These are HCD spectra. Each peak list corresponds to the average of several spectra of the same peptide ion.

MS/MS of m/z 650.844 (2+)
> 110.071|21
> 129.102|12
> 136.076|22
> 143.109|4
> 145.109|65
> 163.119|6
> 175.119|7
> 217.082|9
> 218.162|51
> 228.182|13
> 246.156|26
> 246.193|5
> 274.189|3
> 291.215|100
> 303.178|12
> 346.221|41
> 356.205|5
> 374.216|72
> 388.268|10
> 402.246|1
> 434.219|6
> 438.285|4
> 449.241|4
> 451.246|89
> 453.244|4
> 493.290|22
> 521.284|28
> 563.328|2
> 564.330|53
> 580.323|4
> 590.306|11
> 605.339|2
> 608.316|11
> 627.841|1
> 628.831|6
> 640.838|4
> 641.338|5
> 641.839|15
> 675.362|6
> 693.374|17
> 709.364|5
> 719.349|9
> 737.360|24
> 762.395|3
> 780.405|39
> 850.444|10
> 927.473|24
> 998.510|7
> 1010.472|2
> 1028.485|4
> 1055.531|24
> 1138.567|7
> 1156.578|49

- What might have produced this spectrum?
  [iTRAQ4plex]-TGAFSELC[Carbamidomethyl]K[iTRAQ4plex], 99%

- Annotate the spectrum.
  291.215: y1 | 451.246: y2 | 374.216: b3 | 145.109: tag ion | 564.330: y3 | 218.162: a1 | 346.221: a3 | 780.405: y5 | 521.284: b4 | 246.156: b1 | 1055.531: y8 | 737.360: b6 | 927.473: y6 | 493.290: a4 | 693.374: y4 | 641.839: precursor-18^2 | 303.178: b2 | 590.306: b5-18 | 608.316: b5 | 850.444: b7 | 217.082: internal SE | 719.349: b6-18 | 998.510: y7 | 434.219: y2-17 | 675.362: y4-18 | 356.205: b3-18 | 709.364: a6 | 580.323: a5 | 762.395: y5-18 | 274.189: y1-17 | 1010.472: b8